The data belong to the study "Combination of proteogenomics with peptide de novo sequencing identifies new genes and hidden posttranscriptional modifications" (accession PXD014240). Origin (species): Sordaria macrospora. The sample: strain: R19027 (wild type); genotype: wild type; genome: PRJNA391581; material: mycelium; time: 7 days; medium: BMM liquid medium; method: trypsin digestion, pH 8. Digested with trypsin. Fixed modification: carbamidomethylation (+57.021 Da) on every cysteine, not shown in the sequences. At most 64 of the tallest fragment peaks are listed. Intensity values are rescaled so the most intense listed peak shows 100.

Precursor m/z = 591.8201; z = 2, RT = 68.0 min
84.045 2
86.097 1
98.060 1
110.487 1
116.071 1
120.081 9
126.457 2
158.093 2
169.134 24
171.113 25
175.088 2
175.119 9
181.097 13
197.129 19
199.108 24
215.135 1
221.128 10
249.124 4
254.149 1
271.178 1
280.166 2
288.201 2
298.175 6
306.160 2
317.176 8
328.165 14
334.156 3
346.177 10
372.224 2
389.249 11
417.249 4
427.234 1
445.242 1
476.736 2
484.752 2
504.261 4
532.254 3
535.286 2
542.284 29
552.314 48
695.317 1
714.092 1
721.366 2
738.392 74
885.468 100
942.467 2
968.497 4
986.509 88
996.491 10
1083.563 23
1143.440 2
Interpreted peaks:
175.119: y1
288.201: y2
389.249: y3
552.314: y4
738.392: y5
885.468: y6
986.509: y7
1083.563: y8
542.284: y8²⁺
197.129: b2
298.175: b3
445.242: b4
158.093: y1-NH3
271.178: y2-NH3
372.224: y3-NH3
535.286: y4-NH3
721.366: y5-NH3
968.497: y7-H2O
484.752: y7-H2O²⁺
280.166: b3-H2O
427.234: b4-H2O
169.134: a2
417.249: a4
171.113: int(PT-CO)
181.097: int(PT-H2O)
199.108: int(PT)
221.128: int(TF-CO)
249.124: int(TF)
306.160: int(FW-CO)
328.165: int(PTF-H2O)
334.156: int(FW)
346.177: int(PTF)
532.254: int(PTFW)
695.317: int(PTFWY)
86.097: imm. L/I
120.081: imm. F
Potential peptides:
#1 VPTFWYTLR 0.99
Modifications: none
Calculated monoisotopic mass: 1181.6233 Da
Matched intensity: 93%
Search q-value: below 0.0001
Protein: Glucan 1,3-beta-glucosidase (SMACR_08936, A0A8S8ZNZ9)
Taxon: Sordaria macrospora
Precursor neutral mass: 1181.626 Da
Residues whose order the peaks leave open: none